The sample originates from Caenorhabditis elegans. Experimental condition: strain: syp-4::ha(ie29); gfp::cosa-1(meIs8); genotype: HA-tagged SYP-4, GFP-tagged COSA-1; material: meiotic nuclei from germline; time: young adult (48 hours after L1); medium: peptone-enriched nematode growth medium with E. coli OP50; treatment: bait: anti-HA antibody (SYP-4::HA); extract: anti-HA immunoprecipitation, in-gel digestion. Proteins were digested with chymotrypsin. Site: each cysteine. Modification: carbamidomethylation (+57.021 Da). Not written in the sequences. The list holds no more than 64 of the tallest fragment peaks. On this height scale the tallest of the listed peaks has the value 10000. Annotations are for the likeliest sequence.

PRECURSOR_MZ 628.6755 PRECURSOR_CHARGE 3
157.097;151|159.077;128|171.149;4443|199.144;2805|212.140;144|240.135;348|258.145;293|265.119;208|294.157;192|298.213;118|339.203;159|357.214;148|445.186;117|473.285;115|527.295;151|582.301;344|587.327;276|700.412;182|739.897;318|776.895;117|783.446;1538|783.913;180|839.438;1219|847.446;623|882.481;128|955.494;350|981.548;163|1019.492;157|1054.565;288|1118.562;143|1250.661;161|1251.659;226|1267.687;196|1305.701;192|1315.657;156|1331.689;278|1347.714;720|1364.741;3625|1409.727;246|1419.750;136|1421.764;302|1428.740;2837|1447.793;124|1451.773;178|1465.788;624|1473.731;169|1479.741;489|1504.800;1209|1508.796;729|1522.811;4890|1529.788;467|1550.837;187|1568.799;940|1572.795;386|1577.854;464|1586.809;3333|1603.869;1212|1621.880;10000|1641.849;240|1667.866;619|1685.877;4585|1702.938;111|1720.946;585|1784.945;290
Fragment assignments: [(1621.880, "y(16)-CH4SO"), (1522.811, "y(15)-CH4SO"), (1685.877, "y(16)"), (171.149, "a(2)"), (1364.741, "y(13)-CH4SO"), (1586.809, "y(15)"), (1428.740, "y(13)"), (199.144, "b(2)"), (783.446, "y(7)-CH4SO"), (1568.799, "y(15)-H2O"), (1465.788, "y(14)-CH4SO"), (847.446, "y(7)"), (1667.866, "y(16)-H2O"), (1720.946, "y(17)-CH4SO"), (1529.788, "y(14)"), (955.494, "y(9)-CH4SO"), (240.135, "internal-VGT-H2O"), (582.301, "internal-PGRVGD"), (258.145, "internal-VGT"), (1784.945, "y(17)"), (1054.565, "y(10)-CH4SO"), (1331.689, "y(12)"), (587.327, "y(5)"), (1267.687, "y(12)-CH4SO"), (700.412, "y(6)"), (1019.492, "y(9)"), (357.214, "internal-VVGT"), (1118.562, "y(10)"), (298.213, "b(3)"), (473.285, "y(4)")]
Putative IDs:
  VVVGTPGRVGDM[Oxidation]INRNAL (confident)
Modifications: oxidation on M12
Formula: C79H138N26O25S
Precursor error: -0.0 ppm
Matched intensity: 80%
Cleavages seen: 12 of 17
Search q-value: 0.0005
Termini: one end was not made by the enzyme
Order not fixed by the main ion series: G7-R8, G10-D11, R15-L18